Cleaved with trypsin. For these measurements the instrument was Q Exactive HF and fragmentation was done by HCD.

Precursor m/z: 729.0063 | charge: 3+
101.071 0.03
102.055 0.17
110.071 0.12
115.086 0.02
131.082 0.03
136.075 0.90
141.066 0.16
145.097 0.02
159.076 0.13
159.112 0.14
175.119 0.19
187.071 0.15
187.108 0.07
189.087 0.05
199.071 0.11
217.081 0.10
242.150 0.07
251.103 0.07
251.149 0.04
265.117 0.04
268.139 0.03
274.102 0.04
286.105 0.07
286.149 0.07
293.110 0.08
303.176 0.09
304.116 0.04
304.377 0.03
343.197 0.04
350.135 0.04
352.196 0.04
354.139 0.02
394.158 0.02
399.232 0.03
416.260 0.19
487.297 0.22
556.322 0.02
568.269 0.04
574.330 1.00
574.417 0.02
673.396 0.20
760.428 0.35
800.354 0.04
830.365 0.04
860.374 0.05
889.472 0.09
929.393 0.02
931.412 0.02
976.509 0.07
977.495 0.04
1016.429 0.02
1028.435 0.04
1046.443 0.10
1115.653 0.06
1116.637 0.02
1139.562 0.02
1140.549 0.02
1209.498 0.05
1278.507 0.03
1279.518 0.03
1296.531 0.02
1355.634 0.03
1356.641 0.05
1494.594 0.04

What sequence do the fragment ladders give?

The neutral mass of the precursor (m/z 729.0063, 3+) is 2183.997 Da.

y series read C-terminus first; origin at water plus a proton (19.018):
y1 175.119: +156.101 = R
y2 303.176: +128.057 = Q
y3 416.260: +113.084 = L/I
y4 487.297: +71.037 = A
y5 574.330: +87.033 = S
y6 673.396: +99.066 = V
y7 760.428: +87.032 = S
y8 889.472: +129.044 = E
y9 976.509: +87.037 = S
y10 1139.562: +163.053 = Y
y12 1355.634: +216.072 = a gap that fits D + T, or E + S (order open)
From the last y ion to the whole peptide (MH+): 829.37 = an open gap

We read the b series from the N-terminus, starting from a proton (1.007):
b ion 187.071: +186.064 = a gap that fits W, or A + D, or E + G (order open)
b ion 350.135: +163.064 = Y
b ion 830.365: +480.230 = an open gap
b ion 931.412: +101.047 = T
b ion 1046.443: +115.031 = D
b ion 1209.498: +163.055 = Y
b ion 1296.531: +87.033 = S

Result: [186.064 Da]Y[480.230 Da]TDYSESVSALQR, incomplete where a mass is shown. L = Leu or Ile.

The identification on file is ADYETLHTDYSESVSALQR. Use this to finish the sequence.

186.064 = AD (calculated 186.064)
480.230 = ETLH (calculated 480.233)
The whole peptide comes to 2183.997 Da, against 2183.997 measured.

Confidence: almost certain, 99%
Assignments:
101.071 → Imm-Q
102.055 → Imm-E
110.071 → Imm-H
136.075 → Imm-Y
159.076 → a2
159.112 → SV-CO internal
175.119 → y1
187.071 → b2
187.108 → SV internal
189.087 → TD-CO internal
199.071 → TD-H2O internal
217.081 → TD internal
242.150 → LQ internal
251.103 → YS internal
251.149 → LH internal
265.117 → YE-CO internal
286.149 → y2-NH3
293.110 → YE internal
303.176 → y2
350.135 → b3
352.196 → TLH internal
354.139 → HTD internal
394.158 → YET internal
399.232 → y3-NH3
416.260 → y3
487.297 → y4
556.322 → y5-H2O
574.330 → y5
673.396 → y6
760.428 → y7
830.365 → b7
889.472 → y8
931.412 → b8
976.509 → y9
1028.435 → b9-H2O
1046.443 → b9
1139.562 → y10
1209.498 → b10
1296.531 → b11
1355.634 → y12
1356.641 → y12 13C
1494.594 → b13-H2O